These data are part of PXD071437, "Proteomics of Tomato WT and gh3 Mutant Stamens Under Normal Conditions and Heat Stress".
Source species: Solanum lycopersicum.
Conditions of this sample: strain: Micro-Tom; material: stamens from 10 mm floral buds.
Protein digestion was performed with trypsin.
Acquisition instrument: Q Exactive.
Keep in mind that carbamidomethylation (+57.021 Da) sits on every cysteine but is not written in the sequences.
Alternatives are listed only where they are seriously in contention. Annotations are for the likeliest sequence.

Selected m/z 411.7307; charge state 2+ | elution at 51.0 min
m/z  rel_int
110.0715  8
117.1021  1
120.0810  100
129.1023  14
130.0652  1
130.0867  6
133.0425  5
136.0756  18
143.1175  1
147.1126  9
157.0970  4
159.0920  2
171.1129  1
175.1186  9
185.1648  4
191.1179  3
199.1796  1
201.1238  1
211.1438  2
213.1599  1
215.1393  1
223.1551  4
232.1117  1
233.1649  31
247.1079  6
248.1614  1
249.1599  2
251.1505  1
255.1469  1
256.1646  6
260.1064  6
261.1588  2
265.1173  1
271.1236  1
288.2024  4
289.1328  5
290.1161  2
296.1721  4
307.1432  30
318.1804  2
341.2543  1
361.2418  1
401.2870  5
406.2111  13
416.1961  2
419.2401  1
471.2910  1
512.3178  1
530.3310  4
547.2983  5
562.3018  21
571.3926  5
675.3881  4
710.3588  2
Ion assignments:
147.1126  y1
307.1432  y2
406.2111  y3
562.3018  y5
675.3881  y6
261.1588  b2
318.1804  b3
129.1023  y1-H2O
130.0867  y1-NH3
289.1328  y2-H2O
290.1161  y2-NH3
233.1649  a2
143.1175  internal LG-CO
157.0970  internal GV
171.1129  internal LG
232.1117  internal VC-CO
256.1646  internal GVV
260.1064  internal VC
416.1961  internal GVVC
120.0810  imm(F)
133.0425  imm(C(cam))
Proposed peptide: FLGVVCK
Confidence: high, 99%
PTMs: only the fixed ones; Formula: C38H63N9O9S; Matched intensity: 71%; Backbone bonds with an ion: 6 of 6; From protein: Inosine-5'-monophosphate dehydrogenase (LOC101266279, A0A3Q7IKJ5); Residues the ladder does not order: none